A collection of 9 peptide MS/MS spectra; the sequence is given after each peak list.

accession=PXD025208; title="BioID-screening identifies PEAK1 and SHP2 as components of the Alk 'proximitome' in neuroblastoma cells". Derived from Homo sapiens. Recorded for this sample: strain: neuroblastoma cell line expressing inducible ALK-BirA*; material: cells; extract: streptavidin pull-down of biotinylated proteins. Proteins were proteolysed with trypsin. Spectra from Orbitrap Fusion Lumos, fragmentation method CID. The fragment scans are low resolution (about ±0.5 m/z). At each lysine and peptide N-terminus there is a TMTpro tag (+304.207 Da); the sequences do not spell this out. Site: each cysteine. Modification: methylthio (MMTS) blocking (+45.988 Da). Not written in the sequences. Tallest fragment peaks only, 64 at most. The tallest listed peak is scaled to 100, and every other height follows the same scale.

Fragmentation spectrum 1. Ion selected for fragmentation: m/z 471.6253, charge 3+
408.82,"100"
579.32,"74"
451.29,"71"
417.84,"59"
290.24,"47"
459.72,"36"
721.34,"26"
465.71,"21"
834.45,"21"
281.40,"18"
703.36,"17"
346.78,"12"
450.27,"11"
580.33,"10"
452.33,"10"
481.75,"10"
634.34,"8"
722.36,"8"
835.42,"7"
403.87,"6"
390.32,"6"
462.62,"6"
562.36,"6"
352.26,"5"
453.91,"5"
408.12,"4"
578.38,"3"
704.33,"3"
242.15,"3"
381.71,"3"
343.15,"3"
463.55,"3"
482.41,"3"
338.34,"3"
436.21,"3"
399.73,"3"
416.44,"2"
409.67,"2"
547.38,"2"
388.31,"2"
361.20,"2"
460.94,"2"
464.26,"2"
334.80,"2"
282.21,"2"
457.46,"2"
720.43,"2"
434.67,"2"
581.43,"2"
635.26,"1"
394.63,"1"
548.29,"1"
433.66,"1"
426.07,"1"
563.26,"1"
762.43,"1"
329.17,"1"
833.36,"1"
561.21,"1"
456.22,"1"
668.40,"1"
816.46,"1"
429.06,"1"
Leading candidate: ELSSLQK
Assignment confidence: 0.99
Chemical formula: C50[13C]14H111N11[15N]4O19
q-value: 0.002
Observed mass: 1411.854 Da
Peak identities: y1 = 451.29, y2 = 579.32, y2++ = 290.24, y3++ = 346.78, y4++ = 390.32, b2 = 547.38, b3 = 634.34, b4 = 721.34, b4++ = 361.20, b5 = 834.45, b5++ = 417.84, y2-NH3 = 562.36, b4-H2O = 703.36, b4-H2O++ = 352.26, b5-H2O++ = 408.82, precursor-H2O+++ = 465.71, y1 13C = 452.33, y2-NH3 13C = 563.26, y2 13C = 580.33, b3 13C = 635.26, b4-H2O 13C = 704.33, b4 13C = 722.36, b5 13C = 835.42

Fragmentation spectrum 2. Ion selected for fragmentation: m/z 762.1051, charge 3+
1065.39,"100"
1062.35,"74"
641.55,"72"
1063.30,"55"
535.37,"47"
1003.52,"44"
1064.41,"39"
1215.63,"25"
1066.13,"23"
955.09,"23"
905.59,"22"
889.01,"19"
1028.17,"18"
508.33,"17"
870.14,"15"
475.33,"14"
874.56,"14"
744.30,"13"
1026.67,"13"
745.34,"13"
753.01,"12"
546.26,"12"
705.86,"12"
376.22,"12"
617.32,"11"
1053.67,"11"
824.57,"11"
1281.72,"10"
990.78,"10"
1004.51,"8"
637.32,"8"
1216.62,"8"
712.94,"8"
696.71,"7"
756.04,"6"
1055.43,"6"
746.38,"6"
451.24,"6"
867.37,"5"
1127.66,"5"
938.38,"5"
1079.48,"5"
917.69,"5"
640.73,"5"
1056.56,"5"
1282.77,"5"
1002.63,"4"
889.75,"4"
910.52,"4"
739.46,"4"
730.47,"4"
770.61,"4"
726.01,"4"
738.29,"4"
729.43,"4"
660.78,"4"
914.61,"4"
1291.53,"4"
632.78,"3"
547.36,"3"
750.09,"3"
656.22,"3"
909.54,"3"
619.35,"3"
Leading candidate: AVAAQEEPDKEGK
Assignment confidence: 0.99
Chemical formula: C81[13C]21H169N19[15N]6O32
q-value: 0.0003
Observed mass: 2283.293 Da
Peak identities: y1 = 451.24, y2 = 508.33, y3 = 637.32, y4++ = 535.37, y6 = 1281.72, y6++ = 641.55, y7++ = 705.86, y8++ = 770.61, y10++ = 870.14, y11++ = 905.59, y12++ = 955.09, b1 = 376.22, b2 = 475.33, b3 = 546.26, b4 = 617.32, b6 = 874.56, b7 = 1003.52, b9 = 1215.63, b10++ = 824.57, b11++ = 889.01, b12++ = 917.69, y3-H2O = 619.35, b3 13C = 547.36, b7 13C = 1004.51, b9 13C = 1216.62, y6 13C = 1282.77

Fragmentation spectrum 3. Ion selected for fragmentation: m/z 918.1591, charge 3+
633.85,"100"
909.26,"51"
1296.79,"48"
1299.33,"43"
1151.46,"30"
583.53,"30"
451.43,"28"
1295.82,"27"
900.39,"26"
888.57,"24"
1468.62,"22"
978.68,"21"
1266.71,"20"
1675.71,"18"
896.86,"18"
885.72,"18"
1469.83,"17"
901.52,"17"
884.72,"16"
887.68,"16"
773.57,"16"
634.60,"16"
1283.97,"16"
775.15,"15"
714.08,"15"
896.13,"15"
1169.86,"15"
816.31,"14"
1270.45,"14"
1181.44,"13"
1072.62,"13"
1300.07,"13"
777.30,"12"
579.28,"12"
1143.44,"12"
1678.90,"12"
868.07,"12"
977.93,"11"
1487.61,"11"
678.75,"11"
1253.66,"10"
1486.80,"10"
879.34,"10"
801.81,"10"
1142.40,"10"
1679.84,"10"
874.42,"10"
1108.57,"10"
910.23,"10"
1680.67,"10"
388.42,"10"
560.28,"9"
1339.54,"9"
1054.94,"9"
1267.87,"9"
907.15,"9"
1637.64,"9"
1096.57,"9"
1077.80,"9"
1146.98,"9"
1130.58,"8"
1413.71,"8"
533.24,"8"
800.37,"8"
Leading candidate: QQNYQQASSFPPHEELLK
Assignment confidence: 0.90
Chemical formula: C111[13C]14H192N28[15N]4O37
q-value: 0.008
Observed mass: 2751.455 Da
Peak identities: y1 = 451.43, y6 = 1072.62, y7 = 1169.86, y8 = 1266.71, y8++ = 633.85, y9 = 1413.71, y16++ = 1096.57, b9 = 1339.54, b10 = 1486.80, b13++ = 909.26, a2 = 533.24, y8 13C = 1267.87, b10 13C = 1487.61

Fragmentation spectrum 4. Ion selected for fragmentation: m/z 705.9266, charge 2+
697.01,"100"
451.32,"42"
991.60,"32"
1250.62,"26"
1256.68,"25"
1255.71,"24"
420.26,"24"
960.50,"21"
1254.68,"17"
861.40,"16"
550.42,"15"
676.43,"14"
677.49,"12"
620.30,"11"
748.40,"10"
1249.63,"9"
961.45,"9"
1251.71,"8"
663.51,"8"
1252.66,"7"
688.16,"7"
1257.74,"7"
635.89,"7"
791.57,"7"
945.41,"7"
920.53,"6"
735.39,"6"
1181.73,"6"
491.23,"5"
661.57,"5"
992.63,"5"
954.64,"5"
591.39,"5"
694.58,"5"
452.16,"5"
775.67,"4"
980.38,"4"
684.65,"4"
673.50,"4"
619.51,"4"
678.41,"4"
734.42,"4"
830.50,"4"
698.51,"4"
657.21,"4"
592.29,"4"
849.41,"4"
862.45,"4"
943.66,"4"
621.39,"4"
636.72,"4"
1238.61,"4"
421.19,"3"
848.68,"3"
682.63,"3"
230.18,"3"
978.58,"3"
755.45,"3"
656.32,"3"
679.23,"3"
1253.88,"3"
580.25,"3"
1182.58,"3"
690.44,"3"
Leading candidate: DAEQLVK
Assignment confidence: 0.99
Chemical formula: C50[13C]14H109N11[15N]4O19
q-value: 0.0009
Observed mass: 1409.839 Da
Peak identities: y1 = 451.32, y2 = 550.42, y3 = 663.51, y4 = 791.57, y5 = 920.53, y6 = 991.60, b1 = 420.26, b2 = 491.23, b3 = 620.30, b4 = 748.40, b5 = 861.40, b6 = 960.50, precursor-H2O++ = 697.01, b1 13C = 421.19, y1 13C = 452.16, b3 13C = 621.39, b5 13C = 862.45, b6 13C = 961.45, y6 13C = 992.63

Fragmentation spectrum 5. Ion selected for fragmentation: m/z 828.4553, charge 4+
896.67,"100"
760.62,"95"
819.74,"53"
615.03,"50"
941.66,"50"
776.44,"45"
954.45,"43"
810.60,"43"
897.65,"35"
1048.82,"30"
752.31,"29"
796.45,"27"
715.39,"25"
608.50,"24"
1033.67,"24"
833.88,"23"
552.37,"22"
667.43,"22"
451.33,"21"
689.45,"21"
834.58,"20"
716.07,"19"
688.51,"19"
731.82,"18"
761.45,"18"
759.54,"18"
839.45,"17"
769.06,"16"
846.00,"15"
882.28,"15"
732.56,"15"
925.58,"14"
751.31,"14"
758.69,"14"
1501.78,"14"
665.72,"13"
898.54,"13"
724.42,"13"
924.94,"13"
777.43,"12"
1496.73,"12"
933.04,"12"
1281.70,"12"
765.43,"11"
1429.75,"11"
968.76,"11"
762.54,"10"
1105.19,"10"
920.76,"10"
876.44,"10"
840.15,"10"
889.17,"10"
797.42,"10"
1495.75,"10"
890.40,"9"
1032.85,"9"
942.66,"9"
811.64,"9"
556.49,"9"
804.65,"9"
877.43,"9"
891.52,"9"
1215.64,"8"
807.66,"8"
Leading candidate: LGDVSPTQIDVSQFGSFKEDTK
Assignment confidence: 0.99
Chemical formula: C129[13C]21H239N29[15N]6O47
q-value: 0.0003
Observed mass: 3309.792 Da
Peak identities: y1 = 451.33, y2 = 552.37, y3 = 667.43, y4 = 796.45, y5++ = 615.03, y6++ = 688.51, y8++ = 760.62, y11++ = 941.66, y13++ = 1048.82, y14++ = 1105.19, b4 = 689.45, b5 = 776.44, b9 = 1215.64, b11 = 1429.75, b11++ = 715.39, b14++ = 896.67, b15++ = 924.94, b16++ = 968.76, b5 13C = 777.43, y4 13C = 797.42

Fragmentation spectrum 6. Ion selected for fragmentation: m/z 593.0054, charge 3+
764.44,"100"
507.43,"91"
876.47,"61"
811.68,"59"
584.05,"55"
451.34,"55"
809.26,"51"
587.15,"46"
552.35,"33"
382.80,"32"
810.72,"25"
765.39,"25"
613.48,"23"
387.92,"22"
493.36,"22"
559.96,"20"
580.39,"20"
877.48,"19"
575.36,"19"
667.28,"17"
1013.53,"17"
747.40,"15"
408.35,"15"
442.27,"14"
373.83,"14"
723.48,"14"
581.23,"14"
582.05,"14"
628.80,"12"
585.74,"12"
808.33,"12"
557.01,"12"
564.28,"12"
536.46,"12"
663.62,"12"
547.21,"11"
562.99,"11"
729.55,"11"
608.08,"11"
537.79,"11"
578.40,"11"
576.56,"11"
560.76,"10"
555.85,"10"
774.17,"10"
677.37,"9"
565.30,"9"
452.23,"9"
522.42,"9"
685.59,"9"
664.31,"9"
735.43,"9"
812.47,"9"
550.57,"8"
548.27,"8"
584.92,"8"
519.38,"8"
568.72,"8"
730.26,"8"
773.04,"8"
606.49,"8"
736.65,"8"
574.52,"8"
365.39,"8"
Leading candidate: EITVEHPDTK
Assignment confidence: 0.99
Chemical formula: C66[13C]14H131N15[15N]4O25
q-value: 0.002
Observed mass: 1775.994 Da
Peak identities: y1 = 451.34, y2 = 552.35, y3 = 667.28, y4 = 764.44, y4++ = 382.80, b4 = 747.40, b5 = 876.47, b6 = 1013.53, b6++ = 507.43, b7++ = 555.85, b8++ = 613.48, precursor-H2O+++ = 587.15, y1 13C = 452.23, y4 13C = 765.39, b5 13C = 877.48

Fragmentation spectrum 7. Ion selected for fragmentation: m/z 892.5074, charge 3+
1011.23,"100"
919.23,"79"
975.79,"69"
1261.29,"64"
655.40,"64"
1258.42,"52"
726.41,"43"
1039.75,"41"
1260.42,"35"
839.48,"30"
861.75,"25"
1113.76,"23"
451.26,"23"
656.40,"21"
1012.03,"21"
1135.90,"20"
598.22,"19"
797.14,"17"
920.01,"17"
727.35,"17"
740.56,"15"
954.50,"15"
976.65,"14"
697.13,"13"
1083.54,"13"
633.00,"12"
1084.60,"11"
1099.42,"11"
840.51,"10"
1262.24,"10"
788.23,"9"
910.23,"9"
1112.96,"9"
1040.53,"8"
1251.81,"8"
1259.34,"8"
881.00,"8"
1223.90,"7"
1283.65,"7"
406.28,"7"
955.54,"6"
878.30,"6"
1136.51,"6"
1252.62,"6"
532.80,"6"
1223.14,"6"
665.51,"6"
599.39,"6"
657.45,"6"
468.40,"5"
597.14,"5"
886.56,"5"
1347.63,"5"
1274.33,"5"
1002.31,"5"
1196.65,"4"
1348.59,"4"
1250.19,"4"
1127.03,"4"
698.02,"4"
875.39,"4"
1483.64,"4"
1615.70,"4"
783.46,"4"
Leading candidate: TPKEEAQSLEDLAGFK
Assignment confidence: 0.99
Chemical formula: C101[13C]21H198N22[15N]6O37
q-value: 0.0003
Observed mass: 2674.500 Da
Peak identities: y1 = 451.26, y2 = 598.22, y3 = 655.40, y4 = 726.41, y5 = 839.48, y6 = 954.50, y7 = 1083.54, y8 = 1196.65, y9 = 1283.65, y15++ = 1135.90, b1 = 406.28, b3++ = 468.40, b4++ = 532.80, b6++ = 633.00, b7++ = 697.13, b8++ = 740.56, b9++ = 797.14, b11++ = 919.23, b12++ = 975.79, b13++ = 1011.23, b14++ = 1039.75, b15++ = 1112.96, b10++ or y13-H2O++ = 861.75, precursor-H2O+++ = 886.56, y2 13C = 599.39, y3 13C = 656.40, y4 13C = 727.35, y5 13C = 840.51, y6 13C = 955.54

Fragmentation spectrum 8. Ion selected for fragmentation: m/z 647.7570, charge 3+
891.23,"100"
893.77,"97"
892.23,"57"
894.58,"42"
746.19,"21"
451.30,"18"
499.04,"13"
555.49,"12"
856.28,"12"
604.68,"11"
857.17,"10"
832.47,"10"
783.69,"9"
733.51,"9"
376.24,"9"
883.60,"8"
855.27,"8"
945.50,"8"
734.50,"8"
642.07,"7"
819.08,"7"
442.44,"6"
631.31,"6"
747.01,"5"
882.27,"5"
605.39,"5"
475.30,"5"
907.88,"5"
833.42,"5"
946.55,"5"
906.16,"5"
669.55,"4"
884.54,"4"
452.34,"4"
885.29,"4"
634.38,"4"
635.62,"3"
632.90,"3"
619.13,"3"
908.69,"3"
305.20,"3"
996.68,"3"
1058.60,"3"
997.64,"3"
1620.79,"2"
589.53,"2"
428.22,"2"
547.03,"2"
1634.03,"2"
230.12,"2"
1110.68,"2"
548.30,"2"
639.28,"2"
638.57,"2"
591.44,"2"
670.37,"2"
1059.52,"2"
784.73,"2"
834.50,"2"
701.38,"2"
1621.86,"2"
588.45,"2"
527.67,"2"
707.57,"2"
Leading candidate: AVEEVILKK
Assignment confidence: 0.99
Chemical formula: C71[13C]21H160N14[15N]6O23
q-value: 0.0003
Observed mass: 1940.249 Da
Peak identities: y1 = 451.30, y2 = 883.60, y2++ = 442.44, y3 = 996.68, y3++ = 499.04, y4++ = 555.49, y5++ = 604.68, y6++ = 669.55, y8++ = 783.69, b1 = 376.24, b2 = 475.30, b4 = 733.51, b5 = 832.47, b6 = 945.50, b7 = 1058.60, b8++ = 746.19, y1 13C = 452.34, b5 13C = 833.42, y2 13C = 884.54, b6 13C = 946.55, b7 13C = 1059.52

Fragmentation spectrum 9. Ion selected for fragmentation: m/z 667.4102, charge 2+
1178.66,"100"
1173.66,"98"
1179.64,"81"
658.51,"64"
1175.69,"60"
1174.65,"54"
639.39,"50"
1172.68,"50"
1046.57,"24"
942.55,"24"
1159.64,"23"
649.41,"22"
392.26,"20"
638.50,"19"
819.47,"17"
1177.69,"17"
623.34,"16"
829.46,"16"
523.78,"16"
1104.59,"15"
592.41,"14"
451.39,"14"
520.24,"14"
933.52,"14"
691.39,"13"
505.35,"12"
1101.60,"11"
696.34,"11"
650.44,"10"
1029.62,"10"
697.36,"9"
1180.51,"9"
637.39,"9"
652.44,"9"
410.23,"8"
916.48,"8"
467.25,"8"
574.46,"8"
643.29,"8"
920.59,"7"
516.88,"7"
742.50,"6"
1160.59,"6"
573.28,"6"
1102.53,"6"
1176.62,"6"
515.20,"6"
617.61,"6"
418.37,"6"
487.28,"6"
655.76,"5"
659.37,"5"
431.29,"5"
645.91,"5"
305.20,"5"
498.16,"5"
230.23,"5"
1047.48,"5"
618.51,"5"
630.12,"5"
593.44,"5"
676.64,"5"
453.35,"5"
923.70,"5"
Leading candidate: SLSVQNLIR
Assignment confidence: 0.99
Chemical formula: C52[13C]7H105N15[15N]2O17
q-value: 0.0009
Observed mass: 1332.806 Da
Peak identities: y5 = 643.29, y6 = 742.50, y7 = 829.46, y8 = 942.55, b1 = 392.26, b2 = 505.35, b3 = 592.41, b4 = 691.39, b5 = 819.47, b6 = 933.52, b7 = 1046.57, b8 = 1159.64, b2-H2O = 487.28, b3-H2O = 574.46, b6-NH3 = 916.48, b7-NH3 = 1029.62, precursor-H2O++ = 658.51, b3 13C = 593.44, b7 13C = 1047.48, b8 13C = 1160.59